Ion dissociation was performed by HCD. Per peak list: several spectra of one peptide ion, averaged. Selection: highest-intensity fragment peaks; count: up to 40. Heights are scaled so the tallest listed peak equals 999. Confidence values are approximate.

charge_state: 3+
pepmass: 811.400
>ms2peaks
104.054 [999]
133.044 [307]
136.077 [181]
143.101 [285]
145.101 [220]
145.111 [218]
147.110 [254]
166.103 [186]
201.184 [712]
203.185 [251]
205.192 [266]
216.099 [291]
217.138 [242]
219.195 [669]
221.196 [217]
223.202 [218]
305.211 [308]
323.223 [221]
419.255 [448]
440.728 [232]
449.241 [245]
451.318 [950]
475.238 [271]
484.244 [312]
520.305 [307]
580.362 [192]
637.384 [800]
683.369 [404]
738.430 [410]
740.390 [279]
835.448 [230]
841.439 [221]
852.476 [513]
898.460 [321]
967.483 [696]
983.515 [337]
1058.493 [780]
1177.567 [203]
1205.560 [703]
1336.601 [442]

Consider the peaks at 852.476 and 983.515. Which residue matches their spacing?
A difference of 131.039 is observed; it matches methionine (M), residue mass 131.040.

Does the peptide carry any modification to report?
Yes: an iTRAQ 8-plex tag on the N-terminus, carbamidomethylation on C7 and an iTRAQ 8-plex tag on K16.

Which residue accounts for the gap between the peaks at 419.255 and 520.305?
The gap is 101.050, which matches threonine (T), residue mass 101.048.

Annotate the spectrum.
451.32 y1, 580.36 y2, 637.38 y3, 738.43 y4, 852.48 y5, 983.52 y6, 419.26 b1, 520.31 b2, 683.37 b3, 740.39 b4, 841.44 b5, 898.46 b6, 1058.49 b7, 1205.56 b8, 1336.60 b9, 835.45 y5-NH3, 1177.57 a8, 216.10 int(NT), 104.05 imm M, 133.04 imm C(cam), 136.08 imm Y, 305.21 cleaved tag

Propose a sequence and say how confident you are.
(itraq8)-NTYGTGC(cam)FMLMNTGEK(itraq8) (0.99)

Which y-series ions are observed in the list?
y1, y2, y3, y4, y5 and y6.

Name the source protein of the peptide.
Glycerol kinase (glpK, P0A6F3), residues 264 to 279.

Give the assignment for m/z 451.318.
mz=451.318; ion=y1; description=the last residue (K), charge 1+

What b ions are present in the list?
b1, b2, b3, b4, b5, b6, b7, b8 and b9.